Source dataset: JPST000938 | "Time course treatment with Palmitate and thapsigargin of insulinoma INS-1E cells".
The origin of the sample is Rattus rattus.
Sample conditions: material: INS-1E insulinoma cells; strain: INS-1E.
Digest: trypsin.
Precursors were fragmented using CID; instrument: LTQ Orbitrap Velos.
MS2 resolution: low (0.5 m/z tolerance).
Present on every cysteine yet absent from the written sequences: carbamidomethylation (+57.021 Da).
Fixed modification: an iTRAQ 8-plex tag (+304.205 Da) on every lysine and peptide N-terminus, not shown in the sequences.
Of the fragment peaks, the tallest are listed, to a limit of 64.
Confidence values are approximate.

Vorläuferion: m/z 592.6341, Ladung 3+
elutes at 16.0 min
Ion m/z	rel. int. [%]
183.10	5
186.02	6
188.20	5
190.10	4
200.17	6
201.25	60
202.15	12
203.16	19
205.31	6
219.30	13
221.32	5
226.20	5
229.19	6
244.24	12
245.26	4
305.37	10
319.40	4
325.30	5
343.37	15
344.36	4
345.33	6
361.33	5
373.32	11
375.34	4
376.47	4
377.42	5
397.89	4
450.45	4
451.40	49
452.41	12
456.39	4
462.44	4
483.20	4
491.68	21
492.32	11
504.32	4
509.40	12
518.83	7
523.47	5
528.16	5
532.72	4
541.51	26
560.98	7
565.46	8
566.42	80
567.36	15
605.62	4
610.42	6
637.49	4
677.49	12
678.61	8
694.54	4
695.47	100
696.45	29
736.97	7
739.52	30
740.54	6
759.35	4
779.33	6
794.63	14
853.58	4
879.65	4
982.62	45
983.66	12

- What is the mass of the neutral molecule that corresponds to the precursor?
  Taking the proton mass 1.00728 off the m/z and then multiplying by 3 gives 1774.880 Da.

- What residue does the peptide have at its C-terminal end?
  It is lysine (K).

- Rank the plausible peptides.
  - GM(+15.99)TENEVEDK (0.99)

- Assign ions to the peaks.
  397.89 [y4²⁺]; 451.40 [y1]; 452.41 [y1 isotope]; 462.44 [y5²⁺]; 491.68 [b6²⁺]; 509.40 [b2]; 541.51 [b7²⁺]; 566.42 [y2]; 567.36 [y2 isotope]; 610.42 [b3]; 677.49 [y3-H2O]; 695.47 [y3]; 696.45 [y3 isotope]; 739.52 [b4]; 740.54 [b4 isotope]; 794.63 [y4]; 853.58 [b5]; 982.62 [b6]; 983.66 [b6 isotope]

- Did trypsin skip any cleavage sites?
  No missed sites.

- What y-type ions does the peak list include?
  y1, y2, y3, y4 and y5.

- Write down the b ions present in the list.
  b2, b3, b4, b5, b6 and b7.